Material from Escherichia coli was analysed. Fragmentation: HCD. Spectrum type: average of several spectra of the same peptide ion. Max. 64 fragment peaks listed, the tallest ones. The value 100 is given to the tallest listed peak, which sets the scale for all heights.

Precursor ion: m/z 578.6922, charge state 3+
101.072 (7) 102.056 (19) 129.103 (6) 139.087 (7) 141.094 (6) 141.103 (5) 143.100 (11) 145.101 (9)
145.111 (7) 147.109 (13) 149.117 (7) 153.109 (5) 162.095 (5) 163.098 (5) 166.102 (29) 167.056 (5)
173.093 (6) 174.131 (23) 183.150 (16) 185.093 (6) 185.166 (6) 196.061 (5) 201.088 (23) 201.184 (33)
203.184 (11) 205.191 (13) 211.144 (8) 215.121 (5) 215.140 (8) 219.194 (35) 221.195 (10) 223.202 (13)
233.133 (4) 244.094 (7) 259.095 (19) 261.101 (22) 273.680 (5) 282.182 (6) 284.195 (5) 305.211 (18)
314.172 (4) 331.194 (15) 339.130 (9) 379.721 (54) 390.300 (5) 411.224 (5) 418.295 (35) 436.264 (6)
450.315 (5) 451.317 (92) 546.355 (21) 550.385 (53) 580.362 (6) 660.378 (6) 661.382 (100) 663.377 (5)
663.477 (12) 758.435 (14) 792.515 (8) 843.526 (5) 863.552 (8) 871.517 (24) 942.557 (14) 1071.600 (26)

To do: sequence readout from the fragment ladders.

Precursor record: m/z 578.6922 | charge 3+ | neutral mass 1733.055 Da.

y ladder, read from the C-terminal end, beginning with water plus a proton (19.018):
y1 451.317: +432.299 = K(+304.21)
y2 550.385: +99.068 = V
y3 663.477: +113.092 = L/I
y4 792.515: +129.038 = E
y5 863.552: +71.037 = A
From the final y ion to the full peptide (MH+): 870.51 = a gap that this step does not resolve

The b-ion series, read from the N-terminus, with a start of 1.007 (one proton):
b1 418.295: +417.288 = L/I with the terminal +304.21
b2 546.355: +128.060 = Q
b3 661.382: +115.027 = D
b4 758.435: +97.053 = P
b5 871.517: +113.082 = L/I
b6 942.557: +71.040 = A
b7 1071.600: +129.043 = E
What is left from the last b ion to MH+ less water: 644.45 = a gap that this step does not resolve

With a calculated mass of 1733.055 Da, [iTRAQ8plex]-LQDPLAELVK[iTRAQ8plex] is the matched peptide. Telling L from I takes more than these masses.

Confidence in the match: 0.99
Explained peaks: 661.38 -> b3; 451.32 -> y1; 550.39 -> y2; 418.30 -> b1; 1071.60 -> b7; 871.52 -> b5; 201.09 -> internal-AE; 546.36 -> b2; 102.06 -> immonium E; 305.21 -> intact tag; 183.15 -> internal-PL-CO; 942.56 -> b6; 758.44 -> b4; 663.48 -> y3; 863.55 -> y5; 792.52 -> y4; 211.14 -> internal-PL; 101.07 -> immonium Q; 244.09 -> internal-QD; 173.09 -> internal-AE-CO; 282.18 -> internal-PLA; 843.53 -> a5; 390.30 -> a1; 411.22 -> internal-PLAE; 314.17 -> internal-LAE